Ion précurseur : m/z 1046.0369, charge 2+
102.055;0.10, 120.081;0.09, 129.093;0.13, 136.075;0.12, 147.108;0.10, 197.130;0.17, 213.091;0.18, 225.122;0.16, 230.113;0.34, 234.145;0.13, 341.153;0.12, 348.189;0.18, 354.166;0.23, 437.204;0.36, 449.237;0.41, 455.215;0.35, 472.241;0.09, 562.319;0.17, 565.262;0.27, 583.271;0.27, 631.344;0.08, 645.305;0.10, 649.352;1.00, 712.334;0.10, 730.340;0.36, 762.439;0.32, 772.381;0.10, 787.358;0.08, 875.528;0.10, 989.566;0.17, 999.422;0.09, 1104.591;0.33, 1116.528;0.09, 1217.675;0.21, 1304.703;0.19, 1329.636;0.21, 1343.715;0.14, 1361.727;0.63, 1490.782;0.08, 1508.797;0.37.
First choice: [Gln->pyro-Glu]-QIETQFGSLDNLISLTNSK, probability 99%
Modified residues: cyclisation to pyroglutamate on the N-terminus; Theoretical neutral mass: 2090.0532 Da; Matched intensity: 88%; Bonds covered: 16 of 18
Identified fragments:
102.055;0.10 "imm(E)", 120.081;0.09 "imm(F)", 129.093;0.13 "unknown", 136.075;0.12 "unknown", 147.108;0.10 "unknown", 197.130;0.17 "a2", 213.091;0.18 "unknown", 225.122;0.16 "b2", 230.113;0.34 "int(TQ)", 234.145;0.13 "y2", 341.153;0.12 "unknown", 348.189;0.18 "y3", 354.166;0.23 "b3", 437.204;0.36 "b4-H2O", 449.237;0.41 "y4", 455.215;0.35 "b4", 472.241;0.09 "int(IETQ)", 562.319;0.17 "y5", 565.262;0.27 "b5-H2O", 583.271;0.27 "b5", 631.344;0.08 "y6-H2O", 645.305;0.10 "unknown", 649.352;1.00 "y6", 712.334;0.10 "b6-H2O", 730.340;0.36 "b6", 762.439;0.32 "y7", 772.381;0.10 "unknown", 787.358;0.08 "b7", 875.528;0.10 "y8", 989.566;0.17 "y9", 999.422;0.09 "unknown", 1104.591;0.33 "y10", 1116.528;0.09 "unknown", 1217.675;0.21 "y11", 1304.703;0.19 "y12", 1329.636;0.21 "b12", 1343.715;0.14 "y13-H2O", 1361.727;0.63 "y13", 1490.782;0.08 "y14-H2O", 1508.797;0.37 "y14".

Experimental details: Digestion was done with trypsin.